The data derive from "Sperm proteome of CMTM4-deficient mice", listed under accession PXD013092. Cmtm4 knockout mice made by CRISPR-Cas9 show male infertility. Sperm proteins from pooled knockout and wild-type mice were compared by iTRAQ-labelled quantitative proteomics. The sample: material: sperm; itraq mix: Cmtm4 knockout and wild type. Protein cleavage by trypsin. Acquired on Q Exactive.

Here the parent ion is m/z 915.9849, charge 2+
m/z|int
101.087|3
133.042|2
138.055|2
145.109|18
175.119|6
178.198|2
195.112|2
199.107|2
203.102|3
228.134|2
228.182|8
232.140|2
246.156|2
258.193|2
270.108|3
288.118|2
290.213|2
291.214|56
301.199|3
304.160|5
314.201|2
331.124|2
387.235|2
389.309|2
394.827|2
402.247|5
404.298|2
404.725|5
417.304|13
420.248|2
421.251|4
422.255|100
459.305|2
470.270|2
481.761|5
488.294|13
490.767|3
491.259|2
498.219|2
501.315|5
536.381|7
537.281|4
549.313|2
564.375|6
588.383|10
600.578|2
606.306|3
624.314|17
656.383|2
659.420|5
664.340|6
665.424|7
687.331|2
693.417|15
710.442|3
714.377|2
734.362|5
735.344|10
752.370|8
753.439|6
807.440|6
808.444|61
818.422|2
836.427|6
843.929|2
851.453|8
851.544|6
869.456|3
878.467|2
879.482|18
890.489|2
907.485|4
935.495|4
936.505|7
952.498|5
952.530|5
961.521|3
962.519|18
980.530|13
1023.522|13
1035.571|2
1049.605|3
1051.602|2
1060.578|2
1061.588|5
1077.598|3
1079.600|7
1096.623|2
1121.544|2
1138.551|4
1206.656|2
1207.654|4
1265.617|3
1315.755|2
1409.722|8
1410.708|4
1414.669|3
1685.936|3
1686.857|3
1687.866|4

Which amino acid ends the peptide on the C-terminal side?
Lysine (K)

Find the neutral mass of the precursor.
1829.955 Da, from (m/z − 1.00728) × 2.

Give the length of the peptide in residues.
Peptide length = 12 residues.

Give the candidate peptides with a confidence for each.
[+144.1021]-K[+144.1021]FEDATVQSDMK[+144.1021]
Confidence: 0.99
Other contenders: none in contention

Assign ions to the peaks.
145.11: intact tag
228.13: internal VQ
270.11: internal DAT-H2O
288.12: internal DAT
291.21: y1
331.12: internal QSD
389.31: a1
417.30: b1
422.26: y2
481.76: b6-H2O++
490.77: b6++
536.38: a2
537.28: y3
564.38: b2
606.31: y4-H2O
624.31: y4
665.42: a3
693.42: b3
734.36: y5-H2O
735.34: y5-NH3
752.37: y5
808.44: b4
879.48: b5
952.50: y7
952.53: a6
962.52: b6-H2O
980.53: b6
1023.52: y8
1051.60: a7
1061.59: b7-H2O
1079.60: b7
1138.55: y9
1207.65: b8
1409.72: b10
1414.67: y11

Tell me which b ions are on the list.
b1, b2, b3, b4, b5, b6, b7, b8 and b10.